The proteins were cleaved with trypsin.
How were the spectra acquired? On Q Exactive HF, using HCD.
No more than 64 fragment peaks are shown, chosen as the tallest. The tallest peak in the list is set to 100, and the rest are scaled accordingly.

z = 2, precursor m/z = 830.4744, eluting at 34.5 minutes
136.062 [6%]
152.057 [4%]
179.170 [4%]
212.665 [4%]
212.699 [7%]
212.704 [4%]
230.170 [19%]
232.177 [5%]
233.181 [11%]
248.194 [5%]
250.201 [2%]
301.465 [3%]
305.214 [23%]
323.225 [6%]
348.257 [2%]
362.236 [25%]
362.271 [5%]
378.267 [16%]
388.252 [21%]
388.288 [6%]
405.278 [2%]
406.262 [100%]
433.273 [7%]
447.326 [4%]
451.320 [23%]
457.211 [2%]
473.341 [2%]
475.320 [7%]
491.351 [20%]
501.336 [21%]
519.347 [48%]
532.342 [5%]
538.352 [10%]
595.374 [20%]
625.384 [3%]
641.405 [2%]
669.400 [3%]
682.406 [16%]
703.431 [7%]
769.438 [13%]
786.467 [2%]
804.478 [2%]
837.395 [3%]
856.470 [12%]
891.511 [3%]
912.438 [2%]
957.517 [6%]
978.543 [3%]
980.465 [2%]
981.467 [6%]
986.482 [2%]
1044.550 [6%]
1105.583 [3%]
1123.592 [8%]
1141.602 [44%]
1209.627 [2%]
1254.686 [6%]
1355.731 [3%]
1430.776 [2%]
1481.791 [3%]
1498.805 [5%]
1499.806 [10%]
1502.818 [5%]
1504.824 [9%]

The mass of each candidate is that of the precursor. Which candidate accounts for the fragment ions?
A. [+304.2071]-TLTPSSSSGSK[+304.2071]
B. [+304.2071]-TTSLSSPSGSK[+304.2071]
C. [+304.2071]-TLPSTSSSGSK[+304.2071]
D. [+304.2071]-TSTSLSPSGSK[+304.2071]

C, i.e. [+304.2071]-TLPSTSSSGSK[+304.2071]. Compare the matched b and y ions: 14 for A, 8 for B, 17 for C and 8 for D.

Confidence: 0.99
Labelled peaks:
b1 406.262
b2 519.347
y9 1141.602
cleaved tag 305.214
y1 451.320
b2-H2O 501.336
a2 491.351
y3 595.374
a1 378.267
y4 682.406
y5 769.438
y6 856.470
y2 538.352
y9-H2O 1123.592
b4 703.431
y7 957.517
y8 1044.550
y10 1254.686
b6 891.511
b7 978.543
b5-H2O 786.467
b10 1209.627
b5 804.478